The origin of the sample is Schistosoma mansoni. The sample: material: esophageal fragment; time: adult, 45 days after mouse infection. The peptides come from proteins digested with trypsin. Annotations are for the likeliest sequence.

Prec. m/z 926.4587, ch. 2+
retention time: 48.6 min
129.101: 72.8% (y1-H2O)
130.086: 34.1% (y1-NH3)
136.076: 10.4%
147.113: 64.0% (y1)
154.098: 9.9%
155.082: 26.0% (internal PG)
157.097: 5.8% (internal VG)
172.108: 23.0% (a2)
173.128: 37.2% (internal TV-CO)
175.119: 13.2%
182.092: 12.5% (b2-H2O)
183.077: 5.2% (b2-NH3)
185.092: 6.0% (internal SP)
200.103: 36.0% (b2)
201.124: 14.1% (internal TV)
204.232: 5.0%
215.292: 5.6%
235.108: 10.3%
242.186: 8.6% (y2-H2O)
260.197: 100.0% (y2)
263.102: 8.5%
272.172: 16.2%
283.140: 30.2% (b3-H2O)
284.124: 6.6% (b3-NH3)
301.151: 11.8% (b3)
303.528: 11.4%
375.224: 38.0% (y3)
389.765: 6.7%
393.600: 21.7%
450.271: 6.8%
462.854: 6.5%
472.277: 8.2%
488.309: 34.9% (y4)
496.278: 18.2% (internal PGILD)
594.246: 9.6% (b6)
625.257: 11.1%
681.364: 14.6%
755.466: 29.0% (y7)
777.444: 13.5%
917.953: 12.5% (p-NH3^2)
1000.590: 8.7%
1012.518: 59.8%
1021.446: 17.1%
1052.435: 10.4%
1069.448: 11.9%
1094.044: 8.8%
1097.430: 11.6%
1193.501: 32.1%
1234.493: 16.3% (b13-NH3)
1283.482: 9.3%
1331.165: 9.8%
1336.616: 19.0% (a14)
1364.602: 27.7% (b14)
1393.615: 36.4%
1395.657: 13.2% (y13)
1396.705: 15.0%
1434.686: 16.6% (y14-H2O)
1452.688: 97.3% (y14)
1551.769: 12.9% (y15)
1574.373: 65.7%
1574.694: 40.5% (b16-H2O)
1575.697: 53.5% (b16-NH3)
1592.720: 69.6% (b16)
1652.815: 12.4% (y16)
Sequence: QATVGDNNTSSPGILDLK, carrying a sodium ion in place of a proton (+21.982 Da) at an undetermined site [90%]